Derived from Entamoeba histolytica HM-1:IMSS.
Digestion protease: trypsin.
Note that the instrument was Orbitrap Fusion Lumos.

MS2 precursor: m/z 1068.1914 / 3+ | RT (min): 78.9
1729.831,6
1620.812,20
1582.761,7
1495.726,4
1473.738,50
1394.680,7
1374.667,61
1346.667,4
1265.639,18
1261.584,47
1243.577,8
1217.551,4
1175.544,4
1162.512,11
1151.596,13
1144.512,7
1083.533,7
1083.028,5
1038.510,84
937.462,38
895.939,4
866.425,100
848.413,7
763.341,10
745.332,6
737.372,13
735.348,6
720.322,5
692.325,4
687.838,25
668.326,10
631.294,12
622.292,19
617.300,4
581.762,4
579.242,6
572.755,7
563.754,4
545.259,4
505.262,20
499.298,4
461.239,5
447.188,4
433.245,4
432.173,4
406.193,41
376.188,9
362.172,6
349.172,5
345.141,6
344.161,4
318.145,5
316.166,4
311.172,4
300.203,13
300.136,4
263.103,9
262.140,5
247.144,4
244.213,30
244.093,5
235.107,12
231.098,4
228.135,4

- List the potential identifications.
  * DFLYSHPNSTVLVFSTENITAPTYVGSDK (confidence 99%)

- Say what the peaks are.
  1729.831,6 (y16)
1620.812,20 (b14)
1582.761,7 (y15)
1495.726,4 (y14)
1473.738,50 (b13)
1394.680,7 (y13)
1374.667,61 (b12)
1346.667,4 (a12)
1265.639,18 (y12)
1261.584,47 (b11)
1243.577,8 (b11-H2O)
1217.551,4 (unknown)
1175.544,4 (unknown)
1162.512,11 (b10)
1151.596,13 (y11)
1144.512,7 (b10-H2O)
1083.533,7 (b19++ 13C)
1083.028,5 (b19++)
1038.510,84 (y10)
937.462,38 (y9)
895.939,4 (b16-H2O++)
866.425,100 (y8)
848.413,7 (y8-H2O)
763.341,10 (b6)
745.332,6 (b6-H2O)
737.372,13 (b13++)
735.348,6 (a6)
720.322,5 (unknown)
692.325,4 (unknown)
687.838,25 (b12++)
668.326,10 (y6)
631.294,12 (b11++)
622.292,19 (b11-H2O++)
617.300,4 (unknown)
581.762,4 (b10++)
579.242,6 (unknown)
572.755,7 (b10-H2O++)
563.754,4 (unknown)
545.259,4 (unknown)
505.262,20 (y5)
499.298,4 (unknown)
461.239,5 (internal-PTYV)
447.188,4 (unknown)
433.245,4 (unknown)
432.173,4 (internal-STEN)
406.193,41 (y4)
376.188,9 (b3)
362.172,6 (internal-PTY)
349.172,5 (y3)
345.141,6 (internal-TEN)
344.161,4 (internal-PTY-H2O)
318.145,5 (unknown)
316.166,4 (unknown)
311.172,4 (unknown)
300.203,13 (unknown)
300.136,4 (unknown)
263.103,9 (b2)
262.140,5 (y2)
247.144,4 (internal-VF)
244.213,30 (unknown)
244.093,5 (internal-EN)
235.107,12 (a2)
231.098,4 (internal-TE)
228.135,4 (internal-NI)

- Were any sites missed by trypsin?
  No, none.

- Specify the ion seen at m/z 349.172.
  Peak at m/z 349.172, assigned y3: the last 3 residues (SDK), charge 1+.

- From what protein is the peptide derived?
  3-ketoacyl-CoA synthase (EHI_112870, C4M9M6), residues 247 to 275.

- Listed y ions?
  y2, y3, y4, y5, y6, y8, y9, y10, y11, y12, y13, y14, y15 and y16.